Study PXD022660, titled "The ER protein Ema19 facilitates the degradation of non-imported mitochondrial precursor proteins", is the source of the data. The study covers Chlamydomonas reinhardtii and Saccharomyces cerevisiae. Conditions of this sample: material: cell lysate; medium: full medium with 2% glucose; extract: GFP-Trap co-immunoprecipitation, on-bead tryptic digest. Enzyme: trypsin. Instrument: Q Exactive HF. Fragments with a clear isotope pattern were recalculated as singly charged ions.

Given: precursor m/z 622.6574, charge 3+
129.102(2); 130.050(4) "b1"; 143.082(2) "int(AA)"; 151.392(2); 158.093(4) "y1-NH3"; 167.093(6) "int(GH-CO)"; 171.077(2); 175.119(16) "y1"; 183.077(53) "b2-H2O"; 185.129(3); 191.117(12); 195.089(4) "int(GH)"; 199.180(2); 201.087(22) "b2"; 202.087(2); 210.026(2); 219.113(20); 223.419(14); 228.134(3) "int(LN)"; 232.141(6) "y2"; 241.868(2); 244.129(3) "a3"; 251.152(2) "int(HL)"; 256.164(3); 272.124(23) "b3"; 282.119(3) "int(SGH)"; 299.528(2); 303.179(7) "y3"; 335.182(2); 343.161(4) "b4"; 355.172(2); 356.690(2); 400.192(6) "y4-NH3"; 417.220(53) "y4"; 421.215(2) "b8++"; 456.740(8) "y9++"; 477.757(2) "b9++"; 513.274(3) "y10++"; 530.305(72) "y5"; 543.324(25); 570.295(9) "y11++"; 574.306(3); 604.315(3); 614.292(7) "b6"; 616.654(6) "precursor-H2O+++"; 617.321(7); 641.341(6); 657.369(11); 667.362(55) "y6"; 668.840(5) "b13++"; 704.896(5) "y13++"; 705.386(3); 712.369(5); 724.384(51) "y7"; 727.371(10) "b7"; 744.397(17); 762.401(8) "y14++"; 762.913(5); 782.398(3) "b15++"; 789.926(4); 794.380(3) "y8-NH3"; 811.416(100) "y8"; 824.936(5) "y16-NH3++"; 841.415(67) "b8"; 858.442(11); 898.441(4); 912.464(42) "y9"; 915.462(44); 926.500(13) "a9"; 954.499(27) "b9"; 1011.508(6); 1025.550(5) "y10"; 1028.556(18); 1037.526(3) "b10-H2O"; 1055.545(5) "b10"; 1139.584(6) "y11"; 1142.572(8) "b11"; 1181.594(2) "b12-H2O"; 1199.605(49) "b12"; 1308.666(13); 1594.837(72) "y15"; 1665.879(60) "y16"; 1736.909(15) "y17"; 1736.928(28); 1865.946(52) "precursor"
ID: [Acetyl]-SAAADRLNLTSGHLNAGR
Probability correct: 0.99
Mass error: -0.0 ppm
Intensity explained: 78%
Cleavages seen: 17 of 17
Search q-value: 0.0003
Protein: Glycerol-3-phosphate dehydrogenase [NAD(+)] 1 (GPD1, Q00055)
Position in protein: 2-19